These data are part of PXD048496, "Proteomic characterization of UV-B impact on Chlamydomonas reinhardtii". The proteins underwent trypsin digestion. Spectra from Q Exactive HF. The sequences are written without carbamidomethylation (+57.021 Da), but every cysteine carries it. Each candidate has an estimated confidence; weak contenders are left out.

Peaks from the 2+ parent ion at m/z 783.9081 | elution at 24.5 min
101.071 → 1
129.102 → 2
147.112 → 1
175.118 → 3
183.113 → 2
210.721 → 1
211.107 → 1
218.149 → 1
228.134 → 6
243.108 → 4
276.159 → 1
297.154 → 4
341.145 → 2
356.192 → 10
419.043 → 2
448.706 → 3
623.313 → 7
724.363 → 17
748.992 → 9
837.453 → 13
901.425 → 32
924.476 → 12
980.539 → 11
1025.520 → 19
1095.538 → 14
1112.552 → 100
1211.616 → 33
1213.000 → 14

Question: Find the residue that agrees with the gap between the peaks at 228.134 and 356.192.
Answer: Spacing 128.058 -> glutamine (Q), residue mass 128.059.

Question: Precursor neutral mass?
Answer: Neutral mass = 2 × (m/z − 1.00728) = 1565.802 Da.

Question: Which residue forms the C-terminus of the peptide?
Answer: K, that is, lysine.

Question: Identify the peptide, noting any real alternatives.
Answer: {"LNQVSTSLTQNSFK": "almost certain"}

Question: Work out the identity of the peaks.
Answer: y10 = 1112.552, y11 = 1211.616, y9 = 1025.520, y6 = 724.363, y10-NH3 = 1095.538, y7 = 837.453, y8 = 924.476, b3 = 356.192, y5 = 623.313, b2 = 228.134, internal NQ = 243.108, y1-H2O = 129.102, y1 = 147.112, imm. Q = 101.071, b2-NH3 = 211.107

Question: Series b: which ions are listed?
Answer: b2 and b3.

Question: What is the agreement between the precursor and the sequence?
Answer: Compared with the calculated m/z (783.9097), the error amounts to -2.1 ppm.

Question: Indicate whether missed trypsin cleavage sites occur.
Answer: It has none.

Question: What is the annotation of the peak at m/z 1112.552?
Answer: m/z 1112.552 is due to y10, that is, the last 10 residues (STSLTQNSFK), charge 1+.